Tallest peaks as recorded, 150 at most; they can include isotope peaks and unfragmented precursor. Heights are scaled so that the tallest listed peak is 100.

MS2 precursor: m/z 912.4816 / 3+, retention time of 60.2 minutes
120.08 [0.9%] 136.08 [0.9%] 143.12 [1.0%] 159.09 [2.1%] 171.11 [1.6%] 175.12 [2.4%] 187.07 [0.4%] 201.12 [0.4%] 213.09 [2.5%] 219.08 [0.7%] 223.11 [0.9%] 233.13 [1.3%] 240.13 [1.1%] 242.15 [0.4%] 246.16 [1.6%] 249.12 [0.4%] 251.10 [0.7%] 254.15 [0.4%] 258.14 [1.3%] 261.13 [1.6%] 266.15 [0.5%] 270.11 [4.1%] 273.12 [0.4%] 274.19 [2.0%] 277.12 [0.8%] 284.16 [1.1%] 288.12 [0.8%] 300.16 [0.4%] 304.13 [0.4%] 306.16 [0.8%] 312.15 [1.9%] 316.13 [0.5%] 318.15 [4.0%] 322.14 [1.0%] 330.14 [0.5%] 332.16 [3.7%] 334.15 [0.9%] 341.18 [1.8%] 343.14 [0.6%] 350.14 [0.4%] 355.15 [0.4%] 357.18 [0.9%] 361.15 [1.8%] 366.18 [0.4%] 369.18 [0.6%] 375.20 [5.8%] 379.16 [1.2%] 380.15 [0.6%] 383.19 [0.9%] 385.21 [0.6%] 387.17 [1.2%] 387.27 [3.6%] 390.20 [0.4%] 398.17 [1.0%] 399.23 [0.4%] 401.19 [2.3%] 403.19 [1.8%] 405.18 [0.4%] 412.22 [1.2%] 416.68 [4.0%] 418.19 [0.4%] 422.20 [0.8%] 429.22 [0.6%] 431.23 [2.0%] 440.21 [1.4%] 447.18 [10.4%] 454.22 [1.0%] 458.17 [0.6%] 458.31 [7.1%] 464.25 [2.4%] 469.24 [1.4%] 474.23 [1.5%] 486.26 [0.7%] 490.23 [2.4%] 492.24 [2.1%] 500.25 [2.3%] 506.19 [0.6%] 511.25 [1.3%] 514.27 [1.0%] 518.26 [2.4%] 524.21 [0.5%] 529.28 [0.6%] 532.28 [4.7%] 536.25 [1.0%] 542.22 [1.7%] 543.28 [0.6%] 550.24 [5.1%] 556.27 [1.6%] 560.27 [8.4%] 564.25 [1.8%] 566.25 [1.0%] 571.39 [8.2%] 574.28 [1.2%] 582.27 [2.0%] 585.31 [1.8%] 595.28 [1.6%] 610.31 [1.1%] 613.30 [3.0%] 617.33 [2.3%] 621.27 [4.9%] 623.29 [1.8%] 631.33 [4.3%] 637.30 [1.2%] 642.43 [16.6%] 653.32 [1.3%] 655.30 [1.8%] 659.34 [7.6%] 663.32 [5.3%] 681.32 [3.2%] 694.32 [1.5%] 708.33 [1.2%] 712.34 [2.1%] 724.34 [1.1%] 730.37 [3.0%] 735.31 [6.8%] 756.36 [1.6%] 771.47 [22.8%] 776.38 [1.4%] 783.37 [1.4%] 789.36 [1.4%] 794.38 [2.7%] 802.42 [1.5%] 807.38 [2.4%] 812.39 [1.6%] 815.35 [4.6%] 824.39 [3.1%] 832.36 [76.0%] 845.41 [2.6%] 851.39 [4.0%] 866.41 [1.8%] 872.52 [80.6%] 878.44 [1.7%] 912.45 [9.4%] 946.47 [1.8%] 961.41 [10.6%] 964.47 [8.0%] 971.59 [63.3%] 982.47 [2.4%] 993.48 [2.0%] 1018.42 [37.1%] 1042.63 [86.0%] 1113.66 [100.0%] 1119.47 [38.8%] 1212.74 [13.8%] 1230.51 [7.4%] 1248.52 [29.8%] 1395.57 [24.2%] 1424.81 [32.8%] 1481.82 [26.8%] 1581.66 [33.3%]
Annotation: 136.08 Imm-Y, 143.12 a2, 171.11 b2, 175.12 y1, 201.12 internal LS, 213.09 internal PD, 219.08 internal AM(ox), 223.11 internal SY-CO, 233.13 internal M(ox)L-CO, 242.15 internal VAA, 251.10 internal SY, 254.15 b3-CH4SO, 261.13 internal M(ox)L, 270.11 internal GPD, 273.12 internal GSGA, 274.19 y2, 312.15 internal PDV, 318.15 b3, 332.16 internal AM(ox)L, 369.18 internal GPDV, 383.19 internal PDVA, 385.21 internal EAIA, 387.27 y3, 431.23 b4, 458.31 y4, 500.25 b5-H2O, 518.26 b5, 571.39 y5, 617.33 b6-CH4SO, 642.43 y6, 663.32 b6-H2O, 771.47 y7, 851.39 b8-H2O, 872.52 y8, 964.47 b9-H2O, 971.59 y9, 1042.63 y10, 1113.66 y11, 1212.74 y12, 1424.81 y14, 1481.82 y15
Putative IDs: {"VAM(ox)LSYSTLGSGAGPDVAAVTEAIAIVR": 0.99}
Elemental formula: C119H199N31O40S
Monoisotopic mass: 2734.4211 Da
Precursor mass error: +0.7 ppm
Measured neutral mass: 2734.423 Da
Looks chimeric with: GLSYAPYADLVWFETGEPNMDEAR (3+), giving 246.16 y2, 258.14 b3, 375.20 y3, 490.23 y4, 492.24 b5, 621.27 y5, 735.31 y6, 832.36 y7, 961.41 y8, 1018.42 y9, 1119.47 y10, 1248.52 y11, 1581.66 y13

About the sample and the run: The analysed material came from Polytomella sp. SAG 198.80. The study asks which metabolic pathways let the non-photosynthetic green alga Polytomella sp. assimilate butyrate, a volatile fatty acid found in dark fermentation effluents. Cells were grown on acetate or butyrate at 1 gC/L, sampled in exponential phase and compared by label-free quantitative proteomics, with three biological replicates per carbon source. Sample details: strain: SAG 198.80; material: cells; medium: HBP medium with butyrate (1 gC/L); time: exponential growth phase. The protein sample was treated with trypsin for digestion. Measured on Q Exactive HF.